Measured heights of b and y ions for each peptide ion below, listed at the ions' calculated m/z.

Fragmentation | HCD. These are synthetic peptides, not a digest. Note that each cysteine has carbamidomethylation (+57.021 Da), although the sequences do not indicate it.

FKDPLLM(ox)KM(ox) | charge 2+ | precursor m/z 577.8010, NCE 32
166.053	46	y1
276.171	58	b2
294.148	36	y2
382.706	9	y6++
391.198	95	b3
441.184	37	y3
504.267	15	y8++
554.268	27	y4
601.334	5	b5
667.352	7	y5
714.419	13	b6
764.404	100	y6
879.431	36	y7
989.549	5	b8

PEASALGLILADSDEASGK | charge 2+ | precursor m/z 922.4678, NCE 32
147.113	6	y1
204.134	13	y2
227.103	80	b2
291.166	30	y3
298.140	88	b3
362.203	24	y4
385.172	30	b4
456.209	44	b5
491.246	26	y5
569.293	34	b6
606.273	11	y6
626.314	23	b7
693.305	41	y7
739.398	34	b8
808.332	38	y8
852.483	20	b9
879.369	69	y9
965.567	5	b10
992.453	88	y10
1036.604	3	b11
1105.537	67	y11
1151.631	3	b12
1218.621	22	y12
1275.643	100	y13
1388.727	40	y14
1459.764	14	y15
1546.796	13	y16
1617.833	12	y17
1746.876	2	y18

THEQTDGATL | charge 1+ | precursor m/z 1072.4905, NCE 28
239.114	27	b2
368.156	30	b3
496.215	35	b4
597.263	17	b5
712.290	45	b6
769.311	21	b7
834.384	16	y8
840.348	100	b8
941.396	46	b9

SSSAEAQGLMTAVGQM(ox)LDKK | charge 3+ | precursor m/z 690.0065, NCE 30
147.113	26	y1
175.071	45	b2
262.103	9	b3
275.208	27	y2
333.140	10	b4
390.235	6	y3
467.755	5	y8++
553.797	10	y10++
619.318	25	y11++
704.370	58	y13++
768.400	52	y14++
803.918	100	y15++
835.434	57	y7
868.440	63	y16++
903.958	36	y17++
934.503	34	y8
947.474	52	y18++
1005.540	25	y9
1106.587	34	y10
1237.628	33	y11
1407.733	13	y13

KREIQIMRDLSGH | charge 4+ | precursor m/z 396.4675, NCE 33
150.569	1	y3++
156.077	100	y1
207.111	1	y4++
207.627	4	b3++
213.098	20	y2
264.169	8	b4++
285.203	2	b2
300.130	13	y3
310.160	1	y8+++
328.198	1	b5++
342.675	6	y6++
352.543	1	b8+++
384.740	1	b6++
390.541	1	y10+++
390.885	4	b9+++
408.195	37	y7++
413.214	5	y4
414.246	7	b3
428.580	1	b10+++
457.591	1	b11+++
464.737	39	y8++
485.589	10	y12+++
527.330	6	b4
528.241	3	y5
528.766	6	y9++
585.824	3	b9++
655.389	2	b5
684.342	1	y6
815.383	3	y7
928.467	1	y8

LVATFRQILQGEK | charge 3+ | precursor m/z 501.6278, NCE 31
147.113	10	y1
213.160	10	b2
276.155	1	y2
284.197	1	b3
333.177	6	y3
461.235	2	y4
486.285	1	y8++
559.819	3	y9++
574.320	3	y5
610.343	10	y10++
645.862	100	y11++
695.396	23	y12++
815.462	1	y7
816.473	1	b7
929.557	1	b8

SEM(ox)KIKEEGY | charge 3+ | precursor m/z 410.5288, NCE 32
182.081	100	y1
217.082	40	b2
239.103	20	y2
364.117	9	b3
431.721	4	b7++
492.212	6	b4
507.252	5	y8++
524.753	6	b9++
605.296	13	b5
625.283	14	y5
738.367	10	y6
866.462	5	y7

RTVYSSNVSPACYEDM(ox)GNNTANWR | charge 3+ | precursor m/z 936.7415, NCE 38
175.119	49	y1
258.156	3	b2
304.164	4	b5++
357.224	15	b3
361.198	40	y2
454.235	4	b8++
475.241	46	y3
497.751	5	b9++
520.288	26	b4
546.278	42	b10++
546.278	42	y4
607.320	15	b5
647.326	26	y5
694.352	16	b6
761.369	28	y6
808.395	100	b7
875.412	19	y7
907.463	31	b8
932.433	54	y8
994.495	79	b9
1079.469	8	y9
1162.585	19	b11
1194.496	8	y10
1322.616	10	b12
1486.602	4	y12
1614.722	3	b14
1729.749	4	b15

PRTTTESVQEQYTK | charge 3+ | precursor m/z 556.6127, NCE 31
147.113	13	y1
248.160	18	y2
254.161	4	b2
270.145	8	y4++
279.156	5	b5++
334.666	7	y5++
343.677	15	b6++
387.193	29	b7++
398.695	9	y6++
411.224	19	y3
436.727	4	b8++
448.230	5	y7++
456.257	7	b4
491.746	3	y8++
500.757	6	b9++
539.282	27	y4
557.304	91	b5
565.278	3	b10++
629.307	3	b11++
668.325	62	y5
686.347	44	b6
761.363	5	b13++
773.379	76	b7
796.384	100	y6
872.447	29	b8
895.452	14	y7
982.484	15	y8
1000.506	4	b9

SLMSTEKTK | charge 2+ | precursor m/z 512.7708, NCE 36
147.113	81	y1
201.123	72	b2
248.160	17	y2
376.255	20	y3
505.298	8	y4
606.346	28	y5
693.378	92	y6
824.418	100	y7

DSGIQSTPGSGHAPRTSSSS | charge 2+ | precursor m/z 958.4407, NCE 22
260.088	6	b3
373.172	22	b4
501.230	19	b5
588.262	12	b6
614.289	13	y13++
664.813	5	y14++
689.310	26	b7
708.329	10	y15++
721.348	71	y7
724.847	6	b15++
772.358	32	y16++
775.371	8	b16++
792.385	31	y8
818.887	6	b17++
828.900	9	y17++
857.411	25	y18++
862.403	12	b18++
900.927	92	y19++
905.919	27	b19++
929.444	8	y9
930.416	6	b10
986.465	12	y10
987.438	3	b11
1124.497	17	b12
1130.518	4	y12
1195.534	33	b13
1227.571	100	y13
1328.619	11	y14
1415.651	9	y15
1543.710	4	y16

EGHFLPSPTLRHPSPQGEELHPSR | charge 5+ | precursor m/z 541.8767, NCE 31
175.119	7	y1
180.106	4	y3++
187.071	3	b2
248.635	11	y4++
262.151	2	y2
305.177	13	y5++
324.130	19	b3
359.204	74	y3
383.860	92	y10+++
384.687	4	b7++
445.221	24	y12+++
458.242	2	b12+++
462.730	15	y8++
471.199	21	b4
496.263	18	y4
519.604	11	b14+++
526.760	11	y9++
542.941	6	y14+++
575.286	100	y10++
580.636	10	y15+++
584.283	51	b5
609.347	9	y5
614.319	14	y16+++
618.330	6	b11++
618.802	7	y11++
646.670	54	y17+++
656.662	3	b18+++
667.328	7	y12++
675.680	8	y18+++
686.860	22	b12++
699.676	4	b19+++
708.031	5	y19+++
738.389	5	y6
768.367	9	b7
778.902	8	b14++
813.908	3	y14++
870.450	3	y15++
924.453	17	y8
1052.512	3	y9
1149.565	4	y10

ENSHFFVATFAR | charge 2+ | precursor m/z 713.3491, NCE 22
175.119	10	y1
244.093	4	b2
246.156	5	y2
331.125	2	b3
393.224	8	y3
468.184	44	b4
494.272	14	y4
548.290	60	y9++
565.309	49	y5
591.806	53	y10++
615.252	54	b5
648.828	32	y11++
664.378	36	y6
762.321	21	b6
811.446	100	y7
861.389	22	b7
932.426	10	b8
958.515	83	y8
1033.474	3	b9
1095.573	13	y9
1182.605	7	y10
1251.579	5	b11

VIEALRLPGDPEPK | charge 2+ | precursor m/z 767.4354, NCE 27
147.113	2	y1
213.160	2	b2
244.166	60	y2
342.202	1	b3
373.208	1	y3
413.239	1	b4
470.261	85	y4
526.324	1	b5
596.838	2	y11++
642.309	1	y6
661.359	2	y12++
682.425	3	b6
717.901	1	y13++
739.362	6	y7
795.509	5	b7
852.446	3	y8
1008.547	1	y9
1064.610	100	b10
1121.631	1	y10
1161.663	1	b11
1192.668	1	y11
1290.705	22	b12
1321.711	2	y12